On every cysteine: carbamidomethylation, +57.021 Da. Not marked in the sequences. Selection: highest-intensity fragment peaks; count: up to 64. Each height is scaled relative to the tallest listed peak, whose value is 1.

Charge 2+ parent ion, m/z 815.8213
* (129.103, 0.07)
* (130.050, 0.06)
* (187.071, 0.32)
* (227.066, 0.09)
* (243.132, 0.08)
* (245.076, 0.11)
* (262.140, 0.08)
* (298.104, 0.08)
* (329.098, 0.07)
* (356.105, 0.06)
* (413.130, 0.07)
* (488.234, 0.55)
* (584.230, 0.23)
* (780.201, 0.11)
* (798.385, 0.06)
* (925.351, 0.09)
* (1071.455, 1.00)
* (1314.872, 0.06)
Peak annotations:
262.140	y2 +DK
488.234	y4 +PE
1071.455	y10
245.076	b2 +ED
129.103	y1-H2O
227.066	b2-H2O
356.105	b3-H2O
413.130	b4-H2O
187.071	int. EG
584.230	int. PGDEGQ
Likeliest peptide: EDEGEPGDEGQPEDK - probable, 90%
PTMs: none
Calculated mass: 1629.6278 Da
Precursor mass error: +0.1 ppm
Matched intensity: 81%
Cleavages seen: 4 of 14
Protein: Transcription elongation factor A like 6 (TCEAL6, F6V1R2)
Location: 49-63
Organism: Macaca mulatta
Observed mass: 1629.628 Da

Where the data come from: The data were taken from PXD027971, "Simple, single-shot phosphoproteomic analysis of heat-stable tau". Species in the dataset: Macaca mulatta and Rattus norvegicus. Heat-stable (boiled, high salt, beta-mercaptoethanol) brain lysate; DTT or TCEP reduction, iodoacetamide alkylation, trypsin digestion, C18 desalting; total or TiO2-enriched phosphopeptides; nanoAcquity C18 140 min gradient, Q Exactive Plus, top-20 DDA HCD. Sample conditions: material: dorsolateral prefrontal cortex; time: 19.5 years of age; age group: aged, low tau phosphorylation; extract: heat-stable fraction, total lysate (unenriched). Digestion protease: trypsin.